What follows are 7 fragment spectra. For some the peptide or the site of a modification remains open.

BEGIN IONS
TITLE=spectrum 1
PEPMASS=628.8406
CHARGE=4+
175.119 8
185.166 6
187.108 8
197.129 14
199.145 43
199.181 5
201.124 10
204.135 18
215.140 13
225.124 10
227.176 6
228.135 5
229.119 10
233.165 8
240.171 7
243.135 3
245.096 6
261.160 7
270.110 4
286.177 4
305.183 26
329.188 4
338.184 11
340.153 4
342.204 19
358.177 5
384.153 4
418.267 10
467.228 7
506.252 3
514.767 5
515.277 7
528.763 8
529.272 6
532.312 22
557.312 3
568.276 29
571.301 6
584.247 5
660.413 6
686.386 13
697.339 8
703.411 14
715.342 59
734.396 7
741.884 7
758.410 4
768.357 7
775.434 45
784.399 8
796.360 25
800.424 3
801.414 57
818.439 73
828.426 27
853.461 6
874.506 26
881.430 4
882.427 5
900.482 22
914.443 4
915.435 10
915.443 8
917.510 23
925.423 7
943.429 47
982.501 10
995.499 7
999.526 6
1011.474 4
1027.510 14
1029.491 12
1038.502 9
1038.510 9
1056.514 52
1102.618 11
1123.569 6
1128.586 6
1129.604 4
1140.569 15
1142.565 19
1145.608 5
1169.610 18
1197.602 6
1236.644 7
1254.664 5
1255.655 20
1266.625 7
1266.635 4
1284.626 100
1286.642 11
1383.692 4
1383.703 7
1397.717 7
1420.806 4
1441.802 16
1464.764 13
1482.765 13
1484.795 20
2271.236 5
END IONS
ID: VVSGGTENHLFLLDLVDK(carb)NLTGK
Confidence: probable
Peak annotations: 204.135 [y(2)], 305.183 [y(3)], 418.267 [y(4)], 532.312 [y(5)], 703.411 [y(6)], 818.439 [y(7)], 917.510 [y(8)], 199.145 [b(2)], 286.177 [b(3)], 1482.765 [b(14)], 741.884 [b(14) 2+], 187.108 [y(2)-NH3], 201.124 [y(4)-NH3 2+], 800.424 [y(7)-H2O], 801.414 [y(7)-NH3], 900.482 [y(8)-NH3], 1128.586 [y(10)-NH3], 1236.644 [b(12)-H2O], 1464.764 [b(14)-H2O], 342.204 [internal-LLD]

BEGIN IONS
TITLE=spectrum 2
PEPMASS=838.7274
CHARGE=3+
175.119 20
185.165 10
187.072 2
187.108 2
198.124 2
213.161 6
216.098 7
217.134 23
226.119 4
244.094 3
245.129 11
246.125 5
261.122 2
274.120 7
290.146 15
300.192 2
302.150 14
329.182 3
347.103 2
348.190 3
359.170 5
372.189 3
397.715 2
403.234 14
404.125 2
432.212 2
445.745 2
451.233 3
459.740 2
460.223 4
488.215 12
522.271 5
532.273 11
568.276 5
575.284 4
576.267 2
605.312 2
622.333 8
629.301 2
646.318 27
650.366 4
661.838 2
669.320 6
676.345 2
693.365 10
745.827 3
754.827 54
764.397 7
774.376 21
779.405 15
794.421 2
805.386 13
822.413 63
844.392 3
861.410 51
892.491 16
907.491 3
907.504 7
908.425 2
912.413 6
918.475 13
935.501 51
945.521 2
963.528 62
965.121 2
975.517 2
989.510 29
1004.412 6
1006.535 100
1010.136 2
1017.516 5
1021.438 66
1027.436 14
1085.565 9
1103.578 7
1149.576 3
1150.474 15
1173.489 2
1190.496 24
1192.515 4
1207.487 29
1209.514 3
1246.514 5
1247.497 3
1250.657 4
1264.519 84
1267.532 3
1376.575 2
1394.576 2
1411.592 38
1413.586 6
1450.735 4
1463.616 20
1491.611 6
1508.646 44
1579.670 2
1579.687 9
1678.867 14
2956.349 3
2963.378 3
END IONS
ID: K(carb)AELHAEIAPFGGEC(cam)SQNEIDR
Confidence: uncertain
Could also be: (carb)-KAELHAEIAPFGGEC(cam)SQNEIDR [outside chance]
Peak annotations for the leading candidate: 175.119 [y(1)], 290.146 [y(2)], 403.234 [y(3)], 532.273 [y(4)], 646.318 [y(5)], 774.376 [y(6)], 861.410 [y(7)], 1021.438 [y(8)], 1150.474 [y(9)], 1264.519 [y(11)], 1411.592 [y(12)], 1508.646 [y(13)], 754.827 [y(13) 2+], 1579.687 [y(14)], 372.189 [b(3)], 622.333 [b(5)], 693.365 [b(6)], 822.413 [b(7)], 935.501 [b(8)], 1006.535 [b(9)], 1103.578 [b(10)], 1250.657 [b(11)], 1004.412 [y(8)-NH3], 1246.514 [y(11)-H2O], 1247.497 [y(11)-NH3], 1394.576 [y(12)-NH3], 1491.611 [y(13)-NH3], 745.827 [y(13)-H2O 2+], 226.119 [b(2)-NH3], 676.345 [b(6)-NH3], 805.386 [b(7)-NH3], 918.475 [b(8)-NH3], 459.740 [b(8)-NH3 2+], 989.510 [b(9)-NH3], 794.421 [a(7)], 907.504 [a(8)], 187.072 [internal-GE], 216.098 [internal-SQ], 217.134 [internal-PF-CO], 244.094 [internal-NE], 245.129 [internal-PF], 302.150 [internal-PFG], 347.103 [internal-GEC(cam)], 359.170 [internal-PFGG], 404.125 [internal-GGEC(cam)], 451.233 [internal-AELH], 488.215 [internal-PFGGE]

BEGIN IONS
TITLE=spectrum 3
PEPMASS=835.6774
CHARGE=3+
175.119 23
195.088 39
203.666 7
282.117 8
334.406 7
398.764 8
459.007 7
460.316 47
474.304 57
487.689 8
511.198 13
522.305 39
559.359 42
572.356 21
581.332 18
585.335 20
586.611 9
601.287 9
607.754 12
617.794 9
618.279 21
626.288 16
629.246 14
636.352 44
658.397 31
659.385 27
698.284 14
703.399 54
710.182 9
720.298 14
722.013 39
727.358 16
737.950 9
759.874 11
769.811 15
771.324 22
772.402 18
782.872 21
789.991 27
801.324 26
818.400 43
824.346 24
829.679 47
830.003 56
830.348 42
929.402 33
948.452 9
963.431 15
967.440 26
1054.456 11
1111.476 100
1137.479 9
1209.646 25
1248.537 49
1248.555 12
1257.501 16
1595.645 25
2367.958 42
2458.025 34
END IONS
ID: HGSGS(fo)GHSSSYGQHGSGSGWSSSSGR
Confidence: outside chance
Could also be: HGS(fo)GSGHSSSYGQHGSGSGWSSSSGR [outside chance]
Peak annotations for the leading candidate: 175.119 [y(1)], 967.440 [y(10)], 1054.456 [y(11)], 1111.476 [y(12)], 1248.537 [y(13)], 929.402 [y(19) 2+], 2367.958 [y(25)], 789.991 [y(25) 3+], 195.088 [b(2)], 282.117 [b(3)], 511.198 [b(6)], 1257.501 [b(13)], 629.246 [b(13) 2+], 769.811 [b(16) 2+], 1595.645 [b(17)], 829.679 [precursor-H2O 3+], 830.003 [precursor-NH3 3+]

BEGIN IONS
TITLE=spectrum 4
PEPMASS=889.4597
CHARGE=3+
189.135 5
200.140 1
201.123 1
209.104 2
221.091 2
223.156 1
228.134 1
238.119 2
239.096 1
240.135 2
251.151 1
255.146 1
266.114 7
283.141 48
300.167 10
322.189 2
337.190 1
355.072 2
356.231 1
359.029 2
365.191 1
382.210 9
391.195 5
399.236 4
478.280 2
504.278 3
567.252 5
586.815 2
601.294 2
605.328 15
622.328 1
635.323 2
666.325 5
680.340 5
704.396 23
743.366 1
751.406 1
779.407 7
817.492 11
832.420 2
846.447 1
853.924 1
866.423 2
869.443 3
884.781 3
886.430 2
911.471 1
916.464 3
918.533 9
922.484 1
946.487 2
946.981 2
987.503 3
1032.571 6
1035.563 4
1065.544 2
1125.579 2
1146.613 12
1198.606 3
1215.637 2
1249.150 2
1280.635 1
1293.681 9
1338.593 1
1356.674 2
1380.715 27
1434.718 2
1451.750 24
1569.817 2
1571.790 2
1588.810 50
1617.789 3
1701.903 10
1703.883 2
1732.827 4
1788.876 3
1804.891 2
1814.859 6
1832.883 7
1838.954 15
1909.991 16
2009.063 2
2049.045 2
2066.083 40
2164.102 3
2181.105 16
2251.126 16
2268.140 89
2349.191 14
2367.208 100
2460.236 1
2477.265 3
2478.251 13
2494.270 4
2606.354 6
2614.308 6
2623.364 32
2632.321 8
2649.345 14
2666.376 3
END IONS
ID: K(carb)QVSDGVAHIHASFNNTIVTITDR
Confidence: favoured
Could also be: (carb)-KQVSDGVAHIHASFNNTIVTITDR [outside chance]
Peak annotations for the leading candidate: 391.195 [y(3)], 504.278 [y(4)], 605.328 [y(5)], 704.396 [y(6)], 918.533 [y(8)], 1032.571 [y(9)], 1146.613 [y(10)], 1293.681 [y(11)], 1380.715 [y(12)], 1451.750 [y(13)], 1588.810 [y(14)], 1701.903 [y(15)], 1838.954 [y(16)], 1909.991 [y(17)], 2009.063 [y(18)], 2066.083 [y(19)], 2181.105 [y(20)], 2268.140 [y(21)], 2367.208 [y(22)], 300.167 [b(2)], 399.236 [b(3)], 601.294 [b(5)], 1434.718 [y(13)-NH3], 1571.790 [y(14)-NH3], 911.471 [y(16)-NH3 2+], 946.487 [y(17)-H2O 2+], 946.981 [y(17)-NH3 2+], 2049.045 [y(19)-NH3], 2251.126 [y(21)-NH3], 1125.579 [y(21)-H2O 2+], 2349.191 [y(22)-H2O], 2477.265 [y(23)-H2O], 2478.251 [y(23)-NH3], 283.141 [b(2)-NH3], 382.210 [b(3)-NH3], 1198.606 [b(11)-NH3], 635.323 [b(12)-NH3 2+], 1356.674 [b(13)-NH3], 1617.789 [b(15)-NH3], 866.423 [b(16)-NH3 2+], 1832.883 [b(17)-NH3], 2666.376 [precursor], 200.140 [internal-QV-CO], 201.123 [internal-VT], 209.104 [internal-AH], 223.156 [internal-HI-CO], 228.134 [internal-QV], 251.151 [internal-HI], 322.189 [internal-AHI], 365.191 [internal-GVAH]

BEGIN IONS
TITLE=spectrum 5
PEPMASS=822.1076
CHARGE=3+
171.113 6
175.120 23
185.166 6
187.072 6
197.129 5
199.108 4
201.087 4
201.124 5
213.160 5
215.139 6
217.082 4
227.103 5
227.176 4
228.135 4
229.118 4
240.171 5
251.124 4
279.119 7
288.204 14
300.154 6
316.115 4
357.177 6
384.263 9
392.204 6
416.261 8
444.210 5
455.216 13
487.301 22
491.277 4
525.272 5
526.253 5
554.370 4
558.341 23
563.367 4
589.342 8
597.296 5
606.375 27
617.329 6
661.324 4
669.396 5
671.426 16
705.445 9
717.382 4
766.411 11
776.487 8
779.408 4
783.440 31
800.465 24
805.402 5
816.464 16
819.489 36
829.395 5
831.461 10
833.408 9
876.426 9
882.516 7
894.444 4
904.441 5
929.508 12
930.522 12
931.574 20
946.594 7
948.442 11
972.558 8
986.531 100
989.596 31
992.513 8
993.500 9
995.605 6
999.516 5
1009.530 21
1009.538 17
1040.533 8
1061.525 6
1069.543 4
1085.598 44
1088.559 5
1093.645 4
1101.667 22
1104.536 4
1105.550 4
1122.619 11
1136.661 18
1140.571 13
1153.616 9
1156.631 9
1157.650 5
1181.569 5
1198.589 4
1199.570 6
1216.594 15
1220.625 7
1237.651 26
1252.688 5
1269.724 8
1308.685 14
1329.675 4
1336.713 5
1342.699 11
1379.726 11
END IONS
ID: IVKGLD(cam)NPDLDAAVGEELAAQLR
Confidence: outside chance
Could also be: IVKGLDNPD(cam)LDAAVGEELAAQLR [outside chance]; IVK(cam)GLDNPDLDAAVGEELAAQLR [outside chance]; (cam)-IVKGLDNPDLDAAVGEELAAQLR [outside chance]
Peak annotations for the leading candidate: 175.120 [y(1)], 288.204 [y(2)], 416.261 [y(3)], 487.301 [y(4)], 558.341 [y(5)], 671.426 [y(6)], 800.465 [y(7)], 929.508 [y(8)], 986.531 [y(9)], 1085.598 [y(10)], 1156.631 [y(11)], 1342.699 [y(13)], 213.160 [b(2)], 1009.530 [b(9)], 1122.619 [b(10)], 1237.651 [b(11)], 1308.685 [b(12)], 1379.726 [b(13)], 783.440 [y(7)-NH3], 992.513 [b(9)-NH3], 1220.625 [b(11)-NH3], 185.166 [a(2)], 171.113 [internal-GL], 187.072 [internal-DA], 201.124 [internal-DL-CO], 228.135 [internal-AVG], 229.118 [internal-DL], 300.154 [internal-LDA], 316.115 [internal-GEE], 357.177 [internal-DAAV]

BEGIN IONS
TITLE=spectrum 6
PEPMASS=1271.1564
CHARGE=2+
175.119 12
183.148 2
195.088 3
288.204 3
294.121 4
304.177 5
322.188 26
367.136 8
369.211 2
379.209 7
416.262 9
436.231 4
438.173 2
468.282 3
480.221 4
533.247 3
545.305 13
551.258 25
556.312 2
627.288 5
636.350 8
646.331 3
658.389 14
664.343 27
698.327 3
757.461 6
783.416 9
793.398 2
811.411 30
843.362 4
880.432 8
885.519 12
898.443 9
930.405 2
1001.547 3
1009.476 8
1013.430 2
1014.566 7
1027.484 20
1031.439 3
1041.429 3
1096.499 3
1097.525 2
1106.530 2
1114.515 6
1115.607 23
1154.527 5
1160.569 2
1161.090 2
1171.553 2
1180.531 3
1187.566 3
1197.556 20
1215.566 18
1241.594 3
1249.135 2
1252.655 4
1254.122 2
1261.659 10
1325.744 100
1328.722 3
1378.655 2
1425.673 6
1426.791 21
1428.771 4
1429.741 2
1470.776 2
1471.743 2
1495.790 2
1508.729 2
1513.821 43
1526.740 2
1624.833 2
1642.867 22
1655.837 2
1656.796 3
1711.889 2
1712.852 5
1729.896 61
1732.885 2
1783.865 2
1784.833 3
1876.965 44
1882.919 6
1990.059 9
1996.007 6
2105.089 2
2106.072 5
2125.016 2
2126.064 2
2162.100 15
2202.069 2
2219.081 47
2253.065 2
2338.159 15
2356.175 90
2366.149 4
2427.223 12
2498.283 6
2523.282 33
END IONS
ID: IAHGGDLFSESTPITEQVIEQIR at M+1
Confidence: secure
Peak annotations: 175.119 [y(1)], 288.204 [y(2)], 416.262 [y(3)], 545.305 [y(4)], 658.389 [y(5)], 757.461 [y(6)], 885.519 [y(7)], 1014.566 [y(8)], 1115.607 [y(9)], 1325.744 [y(11)], 1426.791 [y(12)], 1513.821 [y(13)], 1642.867 [y(14)], 1729.896 [y(15)], 1876.965 [y(16)], 1990.059 [y(17)], 2105.089 [y(18)], 2162.100 [y(19)], 2356.175 [y(21)], 2427.223 [y(22)], 322.188 [b(3)], 379.209 [b(4)], 436.231 [b(5)], 551.258 [b(6)], 664.343 [b(7)], 811.411 [b(8)], 898.443 [b(9)], 1027.484 [b(10)], 1114.515 [b(11)], 1215.566 [b(12)], 1526.740 [b(15)], 1783.865 [b(17)], 1882.919 [b(18)], 1996.007 [b(19)], 1711.889 [y(15)-H2O], 2338.159 [y(21)-H2O], 304.177 [b(3)-H2O], 533.247 [b(6)-H2O], 646.331 [b(7)-H2O], 793.398 [b(8)-H2O], 880.432 [b(9)-H2O], 1009.476 [b(10)-H2O], 1096.499 [b(11)-H2O], 1197.556 [b(12)-H2O], 1508.729 [b(15)-H2O], 636.350 [a(7)], 783.416 [a(8)], 1187.566 [a(12)], 1261.659 [precursor-H2O 2+], 195.088 [internal-HG], 367.136 [internal-HGGD]

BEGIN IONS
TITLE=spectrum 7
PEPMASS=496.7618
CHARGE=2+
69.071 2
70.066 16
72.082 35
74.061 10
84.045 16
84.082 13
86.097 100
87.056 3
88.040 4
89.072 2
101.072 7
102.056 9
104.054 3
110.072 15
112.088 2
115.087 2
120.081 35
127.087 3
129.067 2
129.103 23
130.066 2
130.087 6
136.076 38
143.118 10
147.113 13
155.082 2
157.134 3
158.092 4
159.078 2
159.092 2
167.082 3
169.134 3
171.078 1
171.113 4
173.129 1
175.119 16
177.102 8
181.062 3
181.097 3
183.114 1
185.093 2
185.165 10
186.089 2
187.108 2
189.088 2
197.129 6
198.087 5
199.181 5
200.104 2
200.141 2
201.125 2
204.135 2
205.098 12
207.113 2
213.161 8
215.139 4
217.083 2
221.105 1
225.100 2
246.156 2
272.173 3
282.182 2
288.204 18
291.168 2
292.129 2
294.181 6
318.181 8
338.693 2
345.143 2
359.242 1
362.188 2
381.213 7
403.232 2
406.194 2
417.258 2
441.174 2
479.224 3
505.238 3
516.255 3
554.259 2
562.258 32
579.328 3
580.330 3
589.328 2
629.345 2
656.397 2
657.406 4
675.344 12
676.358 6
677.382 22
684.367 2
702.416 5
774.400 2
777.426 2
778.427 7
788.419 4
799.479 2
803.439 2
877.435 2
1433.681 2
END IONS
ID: GFLIGGTS(fo)GR
Confidence: uncertain
Could also be: GFLIGGT(fo)SGR [uncertain]
Peak annotations for the leading candidate: 175.119 [y(1)], 505.238 [y(5)], 562.258 [y(6)], 675.344 [y(7)], 205.098 [b(2)], 318.181 [b(3)], 158.092 [y(1)-NH3], 177.102 [a(2)], 74.061 [imm. T], 86.097 [imm. L/I], 112.088 [imm. R-NH3], 120.081 [imm. F]

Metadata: In terms of species, the sample is from Enterobacter cloacae. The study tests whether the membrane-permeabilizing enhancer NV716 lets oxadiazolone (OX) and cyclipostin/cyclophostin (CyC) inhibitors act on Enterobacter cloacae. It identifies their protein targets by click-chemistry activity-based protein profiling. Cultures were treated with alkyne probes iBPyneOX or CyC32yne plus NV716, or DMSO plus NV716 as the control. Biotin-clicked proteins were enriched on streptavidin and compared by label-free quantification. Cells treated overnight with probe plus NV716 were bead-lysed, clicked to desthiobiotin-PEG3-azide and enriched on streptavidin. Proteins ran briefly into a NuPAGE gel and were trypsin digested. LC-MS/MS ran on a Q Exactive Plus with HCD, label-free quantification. The sample was digested using trypsin. The peptides were measured on Q Exactive Plus. Processing: isotope clusters collapsed and converted to charge 1; other peaks left as measured.